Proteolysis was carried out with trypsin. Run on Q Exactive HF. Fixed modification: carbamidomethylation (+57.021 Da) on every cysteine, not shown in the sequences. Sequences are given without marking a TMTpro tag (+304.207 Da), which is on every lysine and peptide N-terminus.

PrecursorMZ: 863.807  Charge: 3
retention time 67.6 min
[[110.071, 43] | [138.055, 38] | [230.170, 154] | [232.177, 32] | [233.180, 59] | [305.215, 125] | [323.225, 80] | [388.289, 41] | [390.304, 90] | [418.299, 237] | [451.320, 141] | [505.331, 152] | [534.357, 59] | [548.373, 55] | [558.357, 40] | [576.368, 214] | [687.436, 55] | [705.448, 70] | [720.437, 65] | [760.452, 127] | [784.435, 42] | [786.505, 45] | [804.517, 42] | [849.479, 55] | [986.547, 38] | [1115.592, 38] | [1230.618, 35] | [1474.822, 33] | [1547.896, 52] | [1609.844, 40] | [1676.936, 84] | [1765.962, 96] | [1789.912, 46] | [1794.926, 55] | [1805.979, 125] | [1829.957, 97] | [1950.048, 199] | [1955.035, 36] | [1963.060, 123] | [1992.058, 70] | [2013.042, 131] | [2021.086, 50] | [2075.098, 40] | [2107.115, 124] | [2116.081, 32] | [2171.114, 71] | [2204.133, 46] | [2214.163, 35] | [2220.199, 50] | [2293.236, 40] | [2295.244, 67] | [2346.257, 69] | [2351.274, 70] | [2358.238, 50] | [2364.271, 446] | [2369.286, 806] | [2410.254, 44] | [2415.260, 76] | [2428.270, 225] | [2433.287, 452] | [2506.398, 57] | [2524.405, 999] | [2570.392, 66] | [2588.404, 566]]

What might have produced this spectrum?
ISAPSPEEKEEWM[Oxidation]K, 0.99

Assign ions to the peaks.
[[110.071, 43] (none) | [138.055, 38] (none) | [230.170, 154] (none) | [232.177, 32] (none) | [233.180, 59] (none) | [305.215, 125] (whole tag) | [323.225, 80] (none) | [388.289, 41] (none) | [390.304, 90] (a1) | [418.299, 237] (b1) | [451.320, 141] (y1) | [505.331, 152] (b2) | [534.357, 59] (y2-64) | [548.373, 55] (a3) | [558.357, 40] (b3-18) | [576.368, 214] (b3) | [687.436, 55] (none) | [705.448, 70] (none) | [720.437, 65] (y3-64) | [760.452, 127] (b5) | [784.435, 42] (y3) | [786.505, 45] (none) | [804.517, 42] (none) | [849.479, 55] (y4-64) | [986.547, 38] (b7) | [1115.592, 38] (b8) | [1230.618, 35] (none) | [1474.822, 33] (y6) | [1547.896, 52] (b9) | [1609.844, 40] (none) | [1676.936, 84] (b10) | [1765.962, 96] (y9-64) | [1789.912, 46] (none) | [1794.926, 55] (none) | [1805.979, 125] (b11) | [1829.957, 97] (y9) | [1950.048, 199] (y11-64) | [1955.035, 36] (none) | [1963.060, 123] (none) | [1992.058, 70] (b12) | [2013.042, 131] (none) | [2021.086, 50] (y12-64) | [2075.098, 40] (b13-64) | [2107.115, 124] (none) | [2116.081, 32] (none) | [2171.114, 71] (none) | [2204.133, 46] (none) | [2214.163, 35] (none) | [2220.199, 50] (none) | [2293.236, 40] (none) | [2295.244, 67] (none) | [2346.257, 69] (none) | [2351.274, 70] (none) | [2358.238, 50] (none) | [2364.271, 446] (none) | [2369.286, 806] (none) | [2410.254, 44] (none) | [2415.260, 76] (none) | [2428.270, 225] (none) | [2433.287, 452] (none) | [2506.398, 57] (none) | [2524.405, 999] (none) | [2570.392, 66] (none) | [2588.404, 566] (none)]

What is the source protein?
Cytohesin-3 (Cyth3, P97696), residues 361 to 374 (not unique: other genes encoding it, 1).

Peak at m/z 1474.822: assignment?
The annotation at m/z 1474.822 is y6, which stands for the last 6 residues (KEEWMK), charge 1+.